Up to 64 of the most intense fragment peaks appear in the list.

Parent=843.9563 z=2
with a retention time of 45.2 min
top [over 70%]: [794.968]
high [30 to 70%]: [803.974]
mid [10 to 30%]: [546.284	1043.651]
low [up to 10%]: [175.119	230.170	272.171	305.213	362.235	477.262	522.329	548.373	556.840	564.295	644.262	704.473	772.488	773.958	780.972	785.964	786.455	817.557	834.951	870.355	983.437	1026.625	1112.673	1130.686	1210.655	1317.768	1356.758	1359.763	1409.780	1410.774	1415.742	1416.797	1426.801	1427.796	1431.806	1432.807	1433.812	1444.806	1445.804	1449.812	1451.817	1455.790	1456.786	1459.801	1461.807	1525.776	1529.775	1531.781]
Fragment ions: 175.119 (y1), 272.171 (y2), 704.473 (y3), 817.557 (y4), 1043.651 (y6), 522.329 (y6++), 1210.655 (y7), 362.235 (b1), 477.262 (b2), 644.262 (b3), 870.355 (b5), 983.437 (b6), 1415.742 (b7), 1026.625 (y6-NH3), 1112.673 (y7-H3PO4), 556.840 (y7-H3PO4++), 546.284 (b3-H3PO4), 1317.768 (b7-H3PO4), 794.968 (parent-H3PO4++), 834.951 (parent-H2O++), 772.488 (internal PELK(tmtpro)), 305.213 (intact tag)
Rank 1: (tmtpro)-GDS(ph)PELK(tmtpro)PR (99%)
Molecular formula: C58[13C]14H122N15[15N]4O24P
Error: -1.1 ppm
Taxon: Homo sapiens
Neutral mass: 1685.898 Da
Order not shown by the fragments: P4-E5

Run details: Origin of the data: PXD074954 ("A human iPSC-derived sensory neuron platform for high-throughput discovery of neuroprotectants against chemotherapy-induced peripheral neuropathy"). In terms of species, the sample is from Homo sapiens. Peptides were generated by digestion with trypsin. Fragmentation: HCD; instrument: Orbitrap Ascend.